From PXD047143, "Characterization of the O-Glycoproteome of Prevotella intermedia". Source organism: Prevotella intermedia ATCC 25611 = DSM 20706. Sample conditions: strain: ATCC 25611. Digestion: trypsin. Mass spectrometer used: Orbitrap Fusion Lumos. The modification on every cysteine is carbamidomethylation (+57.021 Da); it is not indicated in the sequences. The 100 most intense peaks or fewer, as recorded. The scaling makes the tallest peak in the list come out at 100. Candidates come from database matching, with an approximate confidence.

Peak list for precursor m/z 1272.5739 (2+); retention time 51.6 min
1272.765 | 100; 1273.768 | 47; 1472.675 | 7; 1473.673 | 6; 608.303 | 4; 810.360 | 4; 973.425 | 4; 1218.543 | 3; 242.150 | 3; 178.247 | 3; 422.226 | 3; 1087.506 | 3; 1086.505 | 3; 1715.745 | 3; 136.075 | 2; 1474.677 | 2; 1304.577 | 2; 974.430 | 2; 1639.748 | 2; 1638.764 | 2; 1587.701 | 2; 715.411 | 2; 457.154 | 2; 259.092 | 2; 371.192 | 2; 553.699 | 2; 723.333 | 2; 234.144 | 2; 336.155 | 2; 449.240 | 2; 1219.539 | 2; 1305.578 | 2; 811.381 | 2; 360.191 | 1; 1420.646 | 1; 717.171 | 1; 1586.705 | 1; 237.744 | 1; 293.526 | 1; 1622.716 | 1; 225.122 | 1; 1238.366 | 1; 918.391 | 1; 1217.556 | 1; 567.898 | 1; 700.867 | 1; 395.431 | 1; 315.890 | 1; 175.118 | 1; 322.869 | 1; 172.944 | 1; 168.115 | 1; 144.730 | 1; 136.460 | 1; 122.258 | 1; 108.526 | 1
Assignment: LQESEEIENPASMLYSDWSTSK
Match probability: 0.50
Alternative assignments: LQESEEIENPASMIYSDWSTSK - 0.50
Leucine and isoleucine cannot be told apart here.
Observed mass: 2543.133 Da
Matched peaks, taking the likeliest candidate: 136.075 Y immonium, 225.122 b2-NH3, 234.144 y2, 242.150 b2, 259.092 internal EE, 371.192 b3, 422.226 y4, 608.303 y5, 723.333 y6, 810.360 y7, 811.381 b7-H2O, 973.425 y8, 974.430 y8 iso1, 1086.505 y9, 1087.506 y9 iso1, 1217.556 y10, 1304.577 y11, 1305.578 y11 iso1, 1472.675 y13, 1473.673 y13 iso1, 1474.677 y13 iso2, 1586.705 y14, 1587.701 y14 iso1, 1715.745 y15